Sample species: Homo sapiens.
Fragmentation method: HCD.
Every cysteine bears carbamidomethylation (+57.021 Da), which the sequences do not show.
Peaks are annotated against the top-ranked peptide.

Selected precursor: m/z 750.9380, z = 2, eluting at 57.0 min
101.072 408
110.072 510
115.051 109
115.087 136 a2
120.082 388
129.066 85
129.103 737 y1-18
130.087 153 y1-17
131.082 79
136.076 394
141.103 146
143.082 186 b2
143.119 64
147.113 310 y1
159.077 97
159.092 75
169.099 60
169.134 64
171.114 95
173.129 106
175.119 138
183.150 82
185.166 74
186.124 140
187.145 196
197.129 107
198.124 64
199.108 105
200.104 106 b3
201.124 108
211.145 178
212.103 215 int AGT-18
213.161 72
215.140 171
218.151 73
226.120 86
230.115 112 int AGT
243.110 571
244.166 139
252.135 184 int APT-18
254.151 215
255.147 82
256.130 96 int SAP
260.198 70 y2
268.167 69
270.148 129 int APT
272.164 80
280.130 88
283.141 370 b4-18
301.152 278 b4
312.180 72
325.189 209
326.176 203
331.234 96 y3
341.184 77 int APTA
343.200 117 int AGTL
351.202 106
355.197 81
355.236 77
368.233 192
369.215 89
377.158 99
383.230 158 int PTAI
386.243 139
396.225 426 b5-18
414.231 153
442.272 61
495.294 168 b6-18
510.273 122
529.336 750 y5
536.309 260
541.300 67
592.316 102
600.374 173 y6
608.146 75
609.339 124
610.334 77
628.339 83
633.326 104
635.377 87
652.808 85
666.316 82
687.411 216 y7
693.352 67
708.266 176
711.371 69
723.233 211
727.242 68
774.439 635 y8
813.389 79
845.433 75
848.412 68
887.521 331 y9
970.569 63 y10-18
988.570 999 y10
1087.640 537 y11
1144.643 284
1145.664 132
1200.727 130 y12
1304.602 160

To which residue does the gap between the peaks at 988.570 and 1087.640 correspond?
The interval measures 99.070 and matches valine (V), residue mass 99.068.

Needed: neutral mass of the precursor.
Taking the proton mass 1.00728 off the m/z and then multiplying by 2 gives 1499.861 Da.

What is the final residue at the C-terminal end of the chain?
Residue: lysine (K).

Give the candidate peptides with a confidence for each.
AAGTLVTLSSAPTAIK
Certainty: very high

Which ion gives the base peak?
The ion at m/z 988.570 is y10, corresponding to the last 10 residues (TLSSAPTAIK), charge 1+.